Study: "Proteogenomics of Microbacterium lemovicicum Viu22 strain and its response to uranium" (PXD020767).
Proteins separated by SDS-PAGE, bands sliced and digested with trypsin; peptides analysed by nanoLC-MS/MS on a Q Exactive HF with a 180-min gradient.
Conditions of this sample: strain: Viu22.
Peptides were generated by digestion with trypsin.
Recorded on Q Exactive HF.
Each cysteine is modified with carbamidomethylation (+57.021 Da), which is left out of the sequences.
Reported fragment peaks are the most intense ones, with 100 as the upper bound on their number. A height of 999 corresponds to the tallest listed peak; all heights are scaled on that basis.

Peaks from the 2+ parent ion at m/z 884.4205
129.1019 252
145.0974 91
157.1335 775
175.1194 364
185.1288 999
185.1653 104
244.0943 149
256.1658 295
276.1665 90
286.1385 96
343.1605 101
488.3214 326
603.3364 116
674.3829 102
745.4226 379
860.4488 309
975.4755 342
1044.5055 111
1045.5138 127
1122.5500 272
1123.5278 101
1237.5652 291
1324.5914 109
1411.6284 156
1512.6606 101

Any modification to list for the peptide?
No, none.

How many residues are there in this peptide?
Peptide length = 17 residues.

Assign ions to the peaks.
y1 = 175.1194; y2 = 276.1665; y4 = 488.3214; y6 = 674.3829; y7 = 745.4226; y8 = 860.4488; y9 = 975.4755; y10 = 1122.5500; y11 = 1237.5652; y12 = 1324.5914; y13 = 1411.6284; b2 = 185.1288; b3 = 256.1658; a2 = 157.1335

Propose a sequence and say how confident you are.
#1 ALATSSDFDDAADLVTR - secure

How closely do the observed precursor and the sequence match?
The m/z calculates to 884.4234, so the error is -3.3 ppm.

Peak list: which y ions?
y1, y2, y4, y6, y7, y8, y9, y10, y11, y12 and y13.